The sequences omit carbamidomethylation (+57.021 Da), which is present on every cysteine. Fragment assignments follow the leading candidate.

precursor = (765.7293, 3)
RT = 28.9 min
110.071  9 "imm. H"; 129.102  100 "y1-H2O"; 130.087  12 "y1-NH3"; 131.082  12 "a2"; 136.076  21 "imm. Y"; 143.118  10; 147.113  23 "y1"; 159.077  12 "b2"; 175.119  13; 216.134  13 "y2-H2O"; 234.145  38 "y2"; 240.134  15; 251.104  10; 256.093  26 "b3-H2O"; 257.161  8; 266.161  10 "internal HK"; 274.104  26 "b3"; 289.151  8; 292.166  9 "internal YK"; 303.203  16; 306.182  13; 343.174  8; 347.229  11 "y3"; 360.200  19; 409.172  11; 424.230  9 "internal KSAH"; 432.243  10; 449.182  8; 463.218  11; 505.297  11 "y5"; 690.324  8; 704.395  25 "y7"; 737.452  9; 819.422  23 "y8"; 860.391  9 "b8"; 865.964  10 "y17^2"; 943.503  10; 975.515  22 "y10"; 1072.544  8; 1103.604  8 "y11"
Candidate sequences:
  ASDYKSAHKGFKGVDAQGTLSK: 99%
Calculated mass: 2294.1655 Da; Error: +0.2 ppm; From protein: Myelin basic protein (MBP, P02686); Position in protein: 265-286; Neutral mass: 2294.166 Da; Order not fixed by the main ion series: A1-S2, Y4-K5, S6-H8, K9-F11, G13-V14, A16-Q17, G18-T19

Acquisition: Sample species: Homo sapiens. Sample conditions: clinical group: histologically normal; time: adult; material: frontal cortex; extract: SDS-PAGE gel protein fractionation; method: gel fractionation, LTQ Orbitrap Elite; fraction: 23. Protease used: trypsin. Ions fragmented via HCD.